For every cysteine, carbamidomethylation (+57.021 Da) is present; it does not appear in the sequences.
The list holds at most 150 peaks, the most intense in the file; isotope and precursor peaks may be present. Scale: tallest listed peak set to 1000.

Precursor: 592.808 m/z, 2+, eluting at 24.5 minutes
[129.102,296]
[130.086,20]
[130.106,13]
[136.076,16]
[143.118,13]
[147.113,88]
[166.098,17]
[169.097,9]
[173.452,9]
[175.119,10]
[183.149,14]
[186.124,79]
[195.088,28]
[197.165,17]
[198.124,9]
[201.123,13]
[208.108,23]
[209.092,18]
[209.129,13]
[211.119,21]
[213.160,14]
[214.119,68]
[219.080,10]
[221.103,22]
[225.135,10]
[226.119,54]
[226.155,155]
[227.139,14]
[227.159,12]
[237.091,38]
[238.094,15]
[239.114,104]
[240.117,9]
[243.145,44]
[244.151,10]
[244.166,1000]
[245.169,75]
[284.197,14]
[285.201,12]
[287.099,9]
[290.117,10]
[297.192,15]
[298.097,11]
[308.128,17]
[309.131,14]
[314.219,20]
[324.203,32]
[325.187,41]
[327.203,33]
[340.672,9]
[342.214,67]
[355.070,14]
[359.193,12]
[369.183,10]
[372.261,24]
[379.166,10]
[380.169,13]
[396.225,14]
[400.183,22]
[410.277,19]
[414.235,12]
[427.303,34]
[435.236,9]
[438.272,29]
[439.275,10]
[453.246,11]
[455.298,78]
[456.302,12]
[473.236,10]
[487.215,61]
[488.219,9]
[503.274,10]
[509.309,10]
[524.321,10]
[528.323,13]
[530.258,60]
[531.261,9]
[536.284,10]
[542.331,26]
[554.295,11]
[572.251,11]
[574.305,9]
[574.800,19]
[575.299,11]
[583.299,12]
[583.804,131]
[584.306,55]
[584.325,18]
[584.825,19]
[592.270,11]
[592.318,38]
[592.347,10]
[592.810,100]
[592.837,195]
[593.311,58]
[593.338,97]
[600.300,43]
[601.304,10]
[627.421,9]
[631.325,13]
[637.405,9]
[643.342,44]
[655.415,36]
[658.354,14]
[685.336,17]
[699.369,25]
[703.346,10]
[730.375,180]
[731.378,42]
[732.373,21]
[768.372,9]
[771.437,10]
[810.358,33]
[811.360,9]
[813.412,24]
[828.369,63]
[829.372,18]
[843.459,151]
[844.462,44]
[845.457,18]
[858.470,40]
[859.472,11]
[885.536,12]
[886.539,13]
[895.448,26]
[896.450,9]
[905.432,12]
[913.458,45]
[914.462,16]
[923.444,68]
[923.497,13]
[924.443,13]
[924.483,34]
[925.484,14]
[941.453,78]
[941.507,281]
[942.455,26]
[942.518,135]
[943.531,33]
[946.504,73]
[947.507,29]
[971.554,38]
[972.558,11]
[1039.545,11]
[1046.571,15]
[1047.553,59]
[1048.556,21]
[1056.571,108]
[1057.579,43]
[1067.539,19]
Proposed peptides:
1. HTTLTGCGIPK [confident, 99%]
Molecular formula: C50H85N15O16S
Share of listed intensity explained: 45%
Cleavages seen: 8 of 10
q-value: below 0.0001
Source protein: Aldehyde oxidoreductase (SMUL_2101, A0AA86AMD8)
Precursor neutral mass: 1183.601 Da
Order not shown by the fragments: T3-L4, C7-G8
Assignments:
mz,ion
244.17,y2
129.10,y1-H2O
226.16,y2-H2O
583.80,p-H2O²⁺
239.11,b2
592.81,p²⁺
147.11,y1
941.45,b9
245.17,y2 13C
946.50,y9
923.44,b9-H2O
828.37,b8
1047.55,y10
593.31,p²⁺ 13C
584.31,p-H2O²⁺ 13C
913.46,a9
810.36,b8-H2O
947.51,y9 13C
942.46,b9 13C
221.10,b2-H2O
1048.56,y10 13C
211.12,a2
130.09,y1-NH3
829.37,b8 13C
914.46,a9 13C
227.14,y2-NH3
631.33,y6
130.11,y1-H2O 13C
924.44,b9-H2O 13C
227.16,y2-H2O 13C
453.25,b4
554.30,b5
536.28,b5-H2O
435.24,b4-H2O
240.12,b2 13C
811.36,b8-H2O 13C
574.31,y5
Probable co-eluting peptide: KNVISLGNDPK, charge 2, m/z 592.84; its peaks: b2 243.15, b3 342.21, y3 359.19, b4 455.30, y4 473.24, y5 530.26, b5 542.33, y6 643.34, b6 655.42, y7 730.38, y8 843.46, b9 941.51, y10 1056.57

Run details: Species listed for the study: Sulfurospirillum multivorans and Sulfurospirillum cavolei NBRC 109482. The proteins had been digested by trypsin. MS2 spectra: HCD, acquired on Orbitrap Fusion.